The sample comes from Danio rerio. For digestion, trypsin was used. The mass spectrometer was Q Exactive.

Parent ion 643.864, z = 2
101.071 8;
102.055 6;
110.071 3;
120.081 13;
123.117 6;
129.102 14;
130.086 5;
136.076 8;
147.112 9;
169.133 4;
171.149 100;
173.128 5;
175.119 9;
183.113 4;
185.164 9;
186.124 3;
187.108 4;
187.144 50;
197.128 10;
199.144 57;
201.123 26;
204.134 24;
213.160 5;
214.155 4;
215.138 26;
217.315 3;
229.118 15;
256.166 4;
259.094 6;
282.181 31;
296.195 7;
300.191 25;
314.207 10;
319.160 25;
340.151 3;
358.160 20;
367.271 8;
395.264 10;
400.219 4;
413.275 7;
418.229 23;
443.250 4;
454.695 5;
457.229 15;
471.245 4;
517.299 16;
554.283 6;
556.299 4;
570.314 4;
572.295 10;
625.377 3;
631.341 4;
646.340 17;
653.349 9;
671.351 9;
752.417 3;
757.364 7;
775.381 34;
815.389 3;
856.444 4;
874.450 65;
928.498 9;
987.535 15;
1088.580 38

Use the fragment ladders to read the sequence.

Precursor (2+) at m/z 643.864: neutral mass 1285.713 Da.

Start at 19.018 (water plus a proton) and follow the y series from the C-terminus:
y1 147.112: +128.094 = K
y2 204.134: +57.022 = G
y3 319.160: +115.026 = D
y4 418.229: +99.069 = V
y5 517.299: +99.070 = V
y6 646.340: +129.041 = E
y7 775.381: +129.041 = E
y8 874.450: +99.069 = V
y9 987.535: +113.085 = L/I
y10 1088.580: +101.045 = T
From the final y ion to the full peptide (MH+): 198.14 = perhaps V + V

We read the b series from the N-terminus, starting from a proton (1.007):
b2 199.144: +198.137 = perhaps V + V
b3 300.191: +101.047 = T
b4 413.275: +113.084 = L/I

The steps fix <198.137>TLVEEVVDGK, where a mass stands for residues that they leave open. L is written for L/I.

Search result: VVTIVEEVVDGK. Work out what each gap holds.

VV accounts for the 198.137 gap (calc. 198.137).
Calculated mass 1285.713 Da; observed 1285.713 Da.

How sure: confident
Assigned peaks: 102.055 (imm. E); 129.102 (y1-18); 130.086 (y1-17); 147.112 (y1); 171.149 (a2); 173.128 (int. VT-28); 183.113 (int. VT-18); 185.164 (int. IV-28); 186.124 (y2-18); 187.108 (y2-17); 187.144 (int. TI-28); 197.128 (int. TI-18); 199.144 (b2); 201.123 (int. VT); 204.134 (y2); 213.160 (int. IV); 215.138 (int. TI); 229.118 (int. VE); 259.094 (int. EE); 282.181 (b3-18); 296.195 (int. VTI-18); 300.191 (b3); 314.207 (int. VTI); 319.160 (y3); 340.151 (int. VEE-18); 358.160 (int. VEE); 395.264 (b4-18); 400.219 (y4-18); 413.275 (b4); 418.229 (y4); 443.250 (int. TIVE); 457.229 (int. VEEV); 471.245 (int. IVEE); 517.299 (y5); 646.340 (y6); 752.417 (b7-18); 757.364 (y7-18); 775.381 (y7); 856.444 (y8-18); 874.450 (y8); 987.535 (y9); 1088.580 (y10)